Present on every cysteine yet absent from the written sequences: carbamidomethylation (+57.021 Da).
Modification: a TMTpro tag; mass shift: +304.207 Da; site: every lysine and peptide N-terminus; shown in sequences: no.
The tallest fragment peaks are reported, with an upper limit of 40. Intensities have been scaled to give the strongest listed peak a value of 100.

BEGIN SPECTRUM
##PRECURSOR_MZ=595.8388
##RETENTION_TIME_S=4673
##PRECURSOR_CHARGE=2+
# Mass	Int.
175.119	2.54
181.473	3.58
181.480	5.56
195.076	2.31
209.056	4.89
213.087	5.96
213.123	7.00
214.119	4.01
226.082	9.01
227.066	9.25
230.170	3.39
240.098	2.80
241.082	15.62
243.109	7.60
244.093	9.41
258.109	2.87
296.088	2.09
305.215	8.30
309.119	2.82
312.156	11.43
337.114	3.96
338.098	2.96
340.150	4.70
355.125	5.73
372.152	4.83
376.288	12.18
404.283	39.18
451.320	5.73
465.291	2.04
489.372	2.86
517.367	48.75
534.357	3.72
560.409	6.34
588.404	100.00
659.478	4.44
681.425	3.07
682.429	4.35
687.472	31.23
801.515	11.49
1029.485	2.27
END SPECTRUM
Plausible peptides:
1) VLAVNQEN (confidence 95%)
Calculated monoisotopic mass: 1189.6627 Da
Error: +0.3 ppm
Intensity explained: 70%
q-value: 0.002
Precursor neutral mass: 1189.663 Da
Order not fixed by the main ion series: Q6-N8
Identified fragments:
404.283  b1
517.367  b2
588.404  b3
687.472  b4
801.515  b5
244.093  y2-18
372.152  y3-18
376.288  a1
489.372  a2
560.409  a3
659.478  a4
214.119  int VN
240.098  int QE-18
243.109  int NQ
258.109  int QE
305.215  cleaved tag

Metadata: The study covers Homo sapiens and Mus musculus. The digestion used trypsin. Instrument: Orbitrap Eclipse (fragmentation by HCD).